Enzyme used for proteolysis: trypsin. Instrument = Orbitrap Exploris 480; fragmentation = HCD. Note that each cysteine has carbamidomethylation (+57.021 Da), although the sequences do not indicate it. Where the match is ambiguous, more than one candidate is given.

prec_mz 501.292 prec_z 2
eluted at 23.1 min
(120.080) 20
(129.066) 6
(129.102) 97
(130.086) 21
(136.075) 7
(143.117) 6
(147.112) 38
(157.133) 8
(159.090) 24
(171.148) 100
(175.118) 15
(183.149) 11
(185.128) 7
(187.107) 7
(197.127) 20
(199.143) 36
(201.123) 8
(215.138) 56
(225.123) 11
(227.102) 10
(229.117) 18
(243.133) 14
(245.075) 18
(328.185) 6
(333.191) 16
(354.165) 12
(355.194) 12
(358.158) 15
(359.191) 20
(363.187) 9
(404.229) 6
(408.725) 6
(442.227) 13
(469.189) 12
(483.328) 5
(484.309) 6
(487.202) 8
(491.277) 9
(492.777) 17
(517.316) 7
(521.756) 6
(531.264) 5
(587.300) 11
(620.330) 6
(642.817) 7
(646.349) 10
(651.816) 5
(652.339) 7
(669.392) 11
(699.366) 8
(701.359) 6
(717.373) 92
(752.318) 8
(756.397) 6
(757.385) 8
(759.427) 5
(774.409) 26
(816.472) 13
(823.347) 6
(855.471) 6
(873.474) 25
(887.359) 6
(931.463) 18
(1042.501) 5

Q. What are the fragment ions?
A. y1-H2O (129.102), y1-NH3 (130.086), y1 (147.112), W immonium (159.090), y2 (333.191), y3 (404.229), internal-QELA (442.227), parent-NH3++ (492.777), y4 (517.316), y5 (646.349), b6 (669.392), y6-H2O (756.397), y6-NH3 (757.385), y6 (774.409), b7 (855.471), y7 (873.474)

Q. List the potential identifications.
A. {"KVQELAWK": 0.99}

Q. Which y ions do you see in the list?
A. y1, y2, y3, y4, y5, y6 and y7.

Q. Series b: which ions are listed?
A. b6 and b7.